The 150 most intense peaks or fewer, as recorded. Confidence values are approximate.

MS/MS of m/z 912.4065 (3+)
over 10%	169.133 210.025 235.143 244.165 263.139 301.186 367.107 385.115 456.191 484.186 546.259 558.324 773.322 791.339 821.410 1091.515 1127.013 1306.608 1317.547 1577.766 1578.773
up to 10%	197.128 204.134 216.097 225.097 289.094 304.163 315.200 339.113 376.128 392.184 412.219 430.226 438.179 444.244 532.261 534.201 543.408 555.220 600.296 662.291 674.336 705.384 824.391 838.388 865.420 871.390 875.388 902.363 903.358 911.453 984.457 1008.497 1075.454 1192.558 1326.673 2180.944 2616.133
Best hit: C(+39.99)GSPVASQC(+57.02)IDGTLNTPEC(+57.02)FKEPGK
Confidence: favoured
Observed mass: 2734.198 Da
Ions assigned: 169.13 -> internal PV-CO; 197.13 -> internal PV; 204.13 -> y2; 216.10 -> internal SQ; 289.09 -> internal QC(+57.02); 301.19 -> y3; 367.11 -> b4-H2O; 376.13 -> internal SQC(+57.02); 385.12 -> b4; 412.22 -> y4-H2O; 430.23 -> y4; 456.19 -> a5; 484.19 -> b5; 534.20 -> internal PEC(+57.02)F; 546.26 -> y9²⁺; 555.22 -> b6; 558.32 -> y5; 662.29 -> internal PEC(+57.02)FK; 705.38 -> y6; 791.34 -> internal PEC(+57.02)FKE; 838.39 -> y15-NH3²⁺; 865.42 -> y7; 1091.52 -> y9; 1192.56 -> y10; 1306.61 -> y11; 1577.77 -> y14; 1578.77 -> y14 iso1

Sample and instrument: Organism(s): Salmo salar. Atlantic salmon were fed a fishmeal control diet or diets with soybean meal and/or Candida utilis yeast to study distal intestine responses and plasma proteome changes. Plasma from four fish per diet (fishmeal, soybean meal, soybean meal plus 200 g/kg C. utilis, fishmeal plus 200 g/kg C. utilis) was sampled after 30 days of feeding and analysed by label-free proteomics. Sample details: material: blood plasma. Protease: trypsin. The mass spectrometer was Q Exactive.